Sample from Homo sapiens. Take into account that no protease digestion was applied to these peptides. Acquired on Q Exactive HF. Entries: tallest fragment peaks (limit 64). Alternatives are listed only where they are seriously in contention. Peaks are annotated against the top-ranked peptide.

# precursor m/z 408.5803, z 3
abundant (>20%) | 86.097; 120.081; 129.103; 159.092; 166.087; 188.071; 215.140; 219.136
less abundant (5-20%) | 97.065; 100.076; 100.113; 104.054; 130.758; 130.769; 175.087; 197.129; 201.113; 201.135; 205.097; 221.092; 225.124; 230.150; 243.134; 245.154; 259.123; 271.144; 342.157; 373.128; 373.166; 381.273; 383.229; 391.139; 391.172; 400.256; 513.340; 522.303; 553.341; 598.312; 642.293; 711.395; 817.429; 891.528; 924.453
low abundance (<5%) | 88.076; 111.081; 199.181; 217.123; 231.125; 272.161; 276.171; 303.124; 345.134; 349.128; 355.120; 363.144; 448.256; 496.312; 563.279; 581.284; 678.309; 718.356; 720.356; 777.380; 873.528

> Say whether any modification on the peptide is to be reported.
None to report.

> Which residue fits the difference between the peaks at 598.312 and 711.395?
Taking the difference yields 113.083, in agreement with leucine or isoleucine (L/I), residue mass 113.084.

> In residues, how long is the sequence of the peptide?
10 residues.

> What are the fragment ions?
205.10 is y1, 342.16 is y2, 598.31 is y4, 711.40 is y5, 400.26 is b4, 513.34 is b5, 581.28 is y4-NH3, 383.23 is b4-NH3, 496.31 is b5-NH3, 272.16 is internal SAL, 86.10 is L/I immonium, 159.09 is W immonium

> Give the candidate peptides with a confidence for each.
* KSALIIQKHW	almost certain, 99%

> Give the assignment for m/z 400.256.
Ion b4 is the peak at m/z 400.256: the first 4 residues (KSAL), charge 1+.

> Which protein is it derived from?
IQ calmodulin-binding motif-containing protein 1 (IQCB1, Q15051), residues 389 to 398.

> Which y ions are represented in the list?
y1, y2, y4 and y5.